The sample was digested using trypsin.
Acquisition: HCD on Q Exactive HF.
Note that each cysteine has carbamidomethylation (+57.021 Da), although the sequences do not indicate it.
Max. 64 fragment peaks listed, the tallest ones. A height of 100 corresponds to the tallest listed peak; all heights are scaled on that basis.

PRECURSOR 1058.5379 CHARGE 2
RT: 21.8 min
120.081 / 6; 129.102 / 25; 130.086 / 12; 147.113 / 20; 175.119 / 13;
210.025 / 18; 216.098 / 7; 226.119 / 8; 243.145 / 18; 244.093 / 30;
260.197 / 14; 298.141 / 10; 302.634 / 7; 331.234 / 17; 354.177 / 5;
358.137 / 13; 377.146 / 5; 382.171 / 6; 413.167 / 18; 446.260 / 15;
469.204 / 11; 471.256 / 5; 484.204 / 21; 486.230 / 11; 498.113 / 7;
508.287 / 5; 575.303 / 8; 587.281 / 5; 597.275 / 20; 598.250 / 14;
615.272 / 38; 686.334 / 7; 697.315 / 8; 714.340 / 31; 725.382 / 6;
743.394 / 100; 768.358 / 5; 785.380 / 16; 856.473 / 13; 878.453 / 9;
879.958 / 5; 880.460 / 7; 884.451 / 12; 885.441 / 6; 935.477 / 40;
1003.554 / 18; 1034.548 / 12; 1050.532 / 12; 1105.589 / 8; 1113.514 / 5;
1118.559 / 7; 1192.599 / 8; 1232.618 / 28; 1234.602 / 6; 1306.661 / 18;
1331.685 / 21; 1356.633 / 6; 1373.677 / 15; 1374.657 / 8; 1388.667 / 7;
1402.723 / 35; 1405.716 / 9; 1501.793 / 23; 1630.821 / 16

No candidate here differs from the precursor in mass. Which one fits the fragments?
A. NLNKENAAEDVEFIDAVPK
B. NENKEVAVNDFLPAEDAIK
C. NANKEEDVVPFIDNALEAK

Answer: B
The matched b and y ions number 1 for A, 24 for B and 2 for C.

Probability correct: 0.99
Fragment annotation: 743.39 y7; 615.27 b5; 1402.72 y13; 714.34 b6; 244.09 b2; 1232.62 y11; 129.10 y1-H2O; 1501.79 y14; 484.20 int PAEDA; 1331.69 y12; 147.11 y1; 243.15 int NK; 1003.55 y9; 413.17 int PAED; 331.23 y3; 785.38 b7; 1630.82 y15; 1373.68 b12; 446.26 y4; 598.25 b5-NH3; 260.20 y2; 358.14 b3; 856.47 y8; 884.45 b8; 130.09 y1-NH3; 486.23 b4; 469.20 b4-NH3; 298.14 int PAE; 575.30 y5; 697.32 b6-NH3; 1118.56 y10; 216.10 a2; 880.46 y16(2+) M+1; 1356.63 b12-NH3; 725.38 y7-H2O; 120.08 immonium F; 879.96 y16(2+); 587.28 a5; 1113.51 b10; 471.26 int NKEV; 768.36 b7-NH3; 377.15 int NDF